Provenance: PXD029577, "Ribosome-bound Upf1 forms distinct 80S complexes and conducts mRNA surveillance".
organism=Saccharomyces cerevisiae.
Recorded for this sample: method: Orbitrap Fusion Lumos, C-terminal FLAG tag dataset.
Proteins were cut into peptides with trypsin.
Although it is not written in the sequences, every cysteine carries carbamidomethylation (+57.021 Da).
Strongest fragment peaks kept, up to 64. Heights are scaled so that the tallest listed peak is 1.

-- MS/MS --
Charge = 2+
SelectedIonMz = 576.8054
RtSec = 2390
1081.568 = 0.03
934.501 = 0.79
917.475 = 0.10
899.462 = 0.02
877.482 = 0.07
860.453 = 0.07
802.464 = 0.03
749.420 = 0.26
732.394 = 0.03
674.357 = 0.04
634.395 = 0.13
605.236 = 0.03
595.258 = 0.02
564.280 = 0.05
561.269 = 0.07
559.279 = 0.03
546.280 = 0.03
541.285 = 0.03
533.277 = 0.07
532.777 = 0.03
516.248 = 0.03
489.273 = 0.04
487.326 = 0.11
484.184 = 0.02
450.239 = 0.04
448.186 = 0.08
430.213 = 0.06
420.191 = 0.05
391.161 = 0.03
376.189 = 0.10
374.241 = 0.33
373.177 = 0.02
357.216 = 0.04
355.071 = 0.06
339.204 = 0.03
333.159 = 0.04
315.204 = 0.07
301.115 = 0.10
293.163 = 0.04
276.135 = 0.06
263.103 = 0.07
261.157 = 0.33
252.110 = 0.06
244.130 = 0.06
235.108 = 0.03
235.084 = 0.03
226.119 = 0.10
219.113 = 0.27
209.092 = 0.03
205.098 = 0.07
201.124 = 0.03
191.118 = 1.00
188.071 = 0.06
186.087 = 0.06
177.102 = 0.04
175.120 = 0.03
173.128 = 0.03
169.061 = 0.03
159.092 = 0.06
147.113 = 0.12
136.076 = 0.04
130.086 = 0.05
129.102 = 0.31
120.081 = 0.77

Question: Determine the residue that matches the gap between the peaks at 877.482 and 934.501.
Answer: The peaks are 57.019 apart, matching glycine (G) with residue mass 57.021.

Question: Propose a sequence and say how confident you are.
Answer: AFGQDFILNK (99%)

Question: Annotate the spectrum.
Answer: 147.113: y1; 261.157: y2; 374.241: y3; 487.326: y4; 634.395: y5; 749.420: y6; 877.482: y7; 934.501: y8; 1081.568: y9; 541.285: y9(2+); 219.113: b2; 276.135: b3; 129.102: y1-H2O; 130.086: y1-NH3; 244.130: y2-NH3; 357.216: y3-NH3; 732.394: y6-NH3; 860.453: y7-NH3; 917.475: y8-NH3; 532.777: y9-NH3(2+); 191.118: a2; 177.102: int. FG-CO; 186.087: int. GQ; 205.098: int. FG; 235.108: int. DF-CO; 263.103: int. DF; 301.115: int. GQD; 333.159: int. FGQ; 376.189: int. DFI; 391.161: int. QDF; 448.186: int. FGQD; 489.273: int. DFIL; 120.081: Imm-F

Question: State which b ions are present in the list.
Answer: b2 and b3.

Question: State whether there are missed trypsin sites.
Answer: Missed sites: 0.